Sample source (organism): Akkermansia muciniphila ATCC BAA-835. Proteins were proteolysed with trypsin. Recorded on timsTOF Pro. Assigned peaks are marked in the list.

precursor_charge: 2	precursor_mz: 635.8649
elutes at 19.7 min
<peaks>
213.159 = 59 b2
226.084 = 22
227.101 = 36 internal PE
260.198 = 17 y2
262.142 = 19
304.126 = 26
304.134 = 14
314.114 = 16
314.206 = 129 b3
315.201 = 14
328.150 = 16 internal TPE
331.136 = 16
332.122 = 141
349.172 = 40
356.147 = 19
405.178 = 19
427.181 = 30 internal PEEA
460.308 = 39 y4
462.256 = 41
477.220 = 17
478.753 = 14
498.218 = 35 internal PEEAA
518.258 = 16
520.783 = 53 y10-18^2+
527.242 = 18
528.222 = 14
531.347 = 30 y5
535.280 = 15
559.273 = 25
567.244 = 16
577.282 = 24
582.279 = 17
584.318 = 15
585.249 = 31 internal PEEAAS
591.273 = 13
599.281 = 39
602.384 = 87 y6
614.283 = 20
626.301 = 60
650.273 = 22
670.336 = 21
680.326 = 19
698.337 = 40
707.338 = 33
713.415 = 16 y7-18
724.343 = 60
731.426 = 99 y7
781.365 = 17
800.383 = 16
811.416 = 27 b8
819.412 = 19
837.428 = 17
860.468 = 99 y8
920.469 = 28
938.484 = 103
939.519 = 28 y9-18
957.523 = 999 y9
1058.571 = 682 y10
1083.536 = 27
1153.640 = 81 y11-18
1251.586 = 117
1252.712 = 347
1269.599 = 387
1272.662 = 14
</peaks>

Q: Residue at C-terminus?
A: Lysine (K).

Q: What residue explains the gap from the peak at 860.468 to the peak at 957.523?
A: Delta = 97.055; match: proline (P) (residue mass 97.053).

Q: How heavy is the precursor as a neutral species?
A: 1269.715 Da. Working: subtract the proton mass 1.00728 from the m/z, then multiply by 2.

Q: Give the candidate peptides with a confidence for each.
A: VLTPEEAASLIK (confidence 99%)

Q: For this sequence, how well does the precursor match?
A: The mass error is -2.2 ppm, as the calculated m/z is 635.8663.

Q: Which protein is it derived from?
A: Succinate CoA transferase (Amuc_0206, B2UMA1), residues 5 to 16.

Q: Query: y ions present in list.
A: y2, y4, y5, y6, y7, y8, y9 and y10.